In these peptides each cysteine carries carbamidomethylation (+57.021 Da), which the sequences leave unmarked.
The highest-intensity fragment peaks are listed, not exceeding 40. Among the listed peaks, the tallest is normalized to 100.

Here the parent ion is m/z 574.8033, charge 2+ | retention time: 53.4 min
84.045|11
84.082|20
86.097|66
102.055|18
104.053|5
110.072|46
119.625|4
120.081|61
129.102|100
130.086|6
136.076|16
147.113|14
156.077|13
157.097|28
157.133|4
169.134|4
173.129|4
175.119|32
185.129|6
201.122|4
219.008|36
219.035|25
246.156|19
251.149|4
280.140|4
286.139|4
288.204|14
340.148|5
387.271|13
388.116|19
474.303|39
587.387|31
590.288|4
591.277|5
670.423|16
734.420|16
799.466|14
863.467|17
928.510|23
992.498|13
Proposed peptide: GVEEM[Oxidation]LSVLR, confident, 99%
Modified residues: oxidation on M5
Molecular formula: C48H85N13O17S
Calculated monoisotopic mass: 1147.5907 Da
Precursor mass error: +1.2 ppm
Intensity explained: 60%
Measured neutral mass: 1147.592 Da
Annotation: 129.102 -> a2 | 86.097 -> imm(L/I) | 474.303 -> y4 | 175.119 -> y1 | 587.387 -> y5 | 157.097 -> b2 | 928.510 -> y8-CH4SO | 102.055 -> imm(E) | 863.467 -> y7 | 670.423 -> y6-CH4SO | 734.420 -> y6 | 288.204 -> y2 | 799.466 -> y7-CH4SO | 992.498 -> y8 | 387.271 -> y3 | 84.045 -> imm(E-H2O) | 104.053 -> imm(M) | 201.122 -> internal LS | 173.129 -> internal LS-CO | 286.139 -> b3

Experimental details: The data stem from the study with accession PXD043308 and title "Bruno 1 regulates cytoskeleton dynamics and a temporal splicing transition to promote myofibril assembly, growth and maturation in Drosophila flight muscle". Organism of origin: Drosophila melanogaster. Recorded for this sample: material: flight muscle. Proteolysis: trypsin. Instrument: Q Exactive HF (fragmentation by HCD).